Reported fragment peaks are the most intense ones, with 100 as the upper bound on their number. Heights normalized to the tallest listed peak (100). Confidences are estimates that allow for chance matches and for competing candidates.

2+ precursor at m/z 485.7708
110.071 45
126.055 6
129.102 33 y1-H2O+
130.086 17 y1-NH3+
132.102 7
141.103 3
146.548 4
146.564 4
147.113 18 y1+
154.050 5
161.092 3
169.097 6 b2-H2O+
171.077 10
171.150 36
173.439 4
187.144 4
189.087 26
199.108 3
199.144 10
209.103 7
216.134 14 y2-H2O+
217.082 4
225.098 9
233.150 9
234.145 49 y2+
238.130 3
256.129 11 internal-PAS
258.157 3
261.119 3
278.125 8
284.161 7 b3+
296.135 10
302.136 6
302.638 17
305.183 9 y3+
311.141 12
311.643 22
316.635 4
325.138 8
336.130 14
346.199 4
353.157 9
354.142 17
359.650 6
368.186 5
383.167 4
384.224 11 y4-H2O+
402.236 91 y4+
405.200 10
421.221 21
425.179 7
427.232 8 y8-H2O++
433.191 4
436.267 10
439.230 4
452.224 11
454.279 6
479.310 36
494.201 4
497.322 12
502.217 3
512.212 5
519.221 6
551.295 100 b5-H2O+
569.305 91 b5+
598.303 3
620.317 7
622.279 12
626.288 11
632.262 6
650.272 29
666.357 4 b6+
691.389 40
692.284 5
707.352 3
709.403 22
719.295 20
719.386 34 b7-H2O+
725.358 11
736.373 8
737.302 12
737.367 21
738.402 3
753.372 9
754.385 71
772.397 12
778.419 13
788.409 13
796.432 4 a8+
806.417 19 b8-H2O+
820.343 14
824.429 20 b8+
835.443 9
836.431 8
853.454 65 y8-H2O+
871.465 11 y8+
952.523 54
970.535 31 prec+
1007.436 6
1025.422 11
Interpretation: VSPREPASK (99%)
Modifications: none
Order not shown by the fragments: S2-P3, R4-E5

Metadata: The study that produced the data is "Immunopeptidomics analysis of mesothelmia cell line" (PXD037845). This one is from Homo sapiens. Sample preparation did not include digestion with a protease. Instrument: Orbitrap Fusion.